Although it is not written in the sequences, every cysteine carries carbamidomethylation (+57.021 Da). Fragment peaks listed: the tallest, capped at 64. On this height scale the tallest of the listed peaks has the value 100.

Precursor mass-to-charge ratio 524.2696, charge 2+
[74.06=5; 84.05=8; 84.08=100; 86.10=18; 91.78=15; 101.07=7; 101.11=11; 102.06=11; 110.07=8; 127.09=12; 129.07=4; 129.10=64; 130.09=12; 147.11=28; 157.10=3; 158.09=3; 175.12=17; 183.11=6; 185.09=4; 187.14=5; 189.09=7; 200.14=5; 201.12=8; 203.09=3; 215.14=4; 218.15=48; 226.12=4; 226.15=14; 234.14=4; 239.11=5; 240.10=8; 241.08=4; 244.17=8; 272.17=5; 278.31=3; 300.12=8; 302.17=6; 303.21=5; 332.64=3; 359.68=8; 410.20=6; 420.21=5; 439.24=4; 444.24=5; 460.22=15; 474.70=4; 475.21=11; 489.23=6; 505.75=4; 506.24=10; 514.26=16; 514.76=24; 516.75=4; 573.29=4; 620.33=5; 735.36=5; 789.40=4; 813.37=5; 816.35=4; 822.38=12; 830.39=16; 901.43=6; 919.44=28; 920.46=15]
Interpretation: KPSDISSDAK, 99%
Formula: C43H74N12O18 | Calculated mass: 1046.5244 Da | Precursor mass error: +0.2 ppm | Intensity explained: 59% | Backbone bonds with an ion: 7 of 9 | Source protein: Papillary Renal Cell carcinoma (Translocation-associated) (Prcc, Q9EQC8) | Species: Mus musculus | Order not fixed by the main ion series: I5-S6, S7-D8
Ions assigned: 84.08 Imm-K-NH3; 129.10 y1-H2O; 218.15 y2; 919.44 y9; 147.11 y1; 86.10 Imm-L/I; 830.39 b8; 460.22 y9^2; 226.15 b2; 130.09 y1-NH3; 822.38 y8; 101.11 a1; 201.12 y2-NH3; 300.12 PSD internal; 489.23 y5-H2O; 410.20 b4-H2O; 901.43 b9; 420.21 y4; 735.36 y7; 813.37 b8-NH3; 620.33 y6; 200.14 y2-H2O

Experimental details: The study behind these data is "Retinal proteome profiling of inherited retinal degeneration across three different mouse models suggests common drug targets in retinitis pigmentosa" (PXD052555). Organism: Mus musculus. enzyme=trypsin. The fragmentation method was HCD, and the measurements were made on Q Exactive.